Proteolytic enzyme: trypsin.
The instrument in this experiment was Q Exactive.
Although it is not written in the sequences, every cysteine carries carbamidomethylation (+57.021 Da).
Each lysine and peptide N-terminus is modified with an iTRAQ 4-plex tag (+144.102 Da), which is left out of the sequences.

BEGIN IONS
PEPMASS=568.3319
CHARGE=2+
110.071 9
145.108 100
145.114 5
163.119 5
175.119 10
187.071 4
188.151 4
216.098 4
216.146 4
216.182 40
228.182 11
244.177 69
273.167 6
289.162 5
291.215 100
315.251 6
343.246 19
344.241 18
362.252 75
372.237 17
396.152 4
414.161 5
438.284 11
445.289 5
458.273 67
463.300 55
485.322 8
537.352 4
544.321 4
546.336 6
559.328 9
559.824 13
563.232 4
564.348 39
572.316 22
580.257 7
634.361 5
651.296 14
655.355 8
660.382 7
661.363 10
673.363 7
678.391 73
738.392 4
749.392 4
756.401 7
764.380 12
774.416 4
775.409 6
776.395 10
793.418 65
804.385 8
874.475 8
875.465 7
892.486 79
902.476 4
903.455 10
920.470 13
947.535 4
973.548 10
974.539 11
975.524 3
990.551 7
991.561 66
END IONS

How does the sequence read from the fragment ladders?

Given a precursor m/z of 568.3319 and a charge of 2+, the neutral mass equals 1134.649 Da.

The y series is read from the C-terminus and starts from water plus a proton (19.018):
y1 291.215: +272.197 = K(+144.10)
y2 362.252: +71.037 = A
y3 463.300: +101.048 = T
y4 564.348: +101.048 = T
y5 678.391: +114.043 = N
y6 793.418: +115.027 = D
y7 892.486: +99.068 = V
Spacing between the final y ion and MH+: 243.17 = V with the terminal +144.10

b series from the N-terminal end, starting value H+ (1.007):
b1 244.177: +243.170 = V with the terminal +144.10
b2 343.246: +99.069 = V
b3 458.273: +115.027 = D
b4 572.316: +114.043 = N
b5 673.363: +101.047 = T
b6 774.416: +101.053 = T
Delta mass, final b ion to full peptide (MH+ minus water): 343.23 = a gap that fits A + K(+144.10) (order open)

The peptide VVDNTTAK is the match, with a theoretical mass of 1134.649 Da.

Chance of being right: 0.99
Assigned peaks:
291.215 → y1
362.252 → y2
463.300 → y3
564.348 → y4
678.391 → y5
793.418 → y6
892.486 → y7
244.177 → b1
343.246 → b2
458.273 → b3
572.316 → b4
673.363 → b5
774.416 → b6
344.241 → y2-H2O
445.289 → y3-H2O
546.336 → y4-H2O
660.382 → y5-H2O
661.363 → y5-NH3
775.409 → y6-H2O
776.395 → y6-NH3
874.475 → y7-H2O
875.465 → y7-NH3
655.355 → b5-H2O
756.401 → b6-H2O
216.182 → a1
315.251 → a2
544.321 → a4
559.328 → precursor-H2O²⁺
559.824 → precursor-NH3²⁺
216.098 → NT internal
145.108 → cleaved tag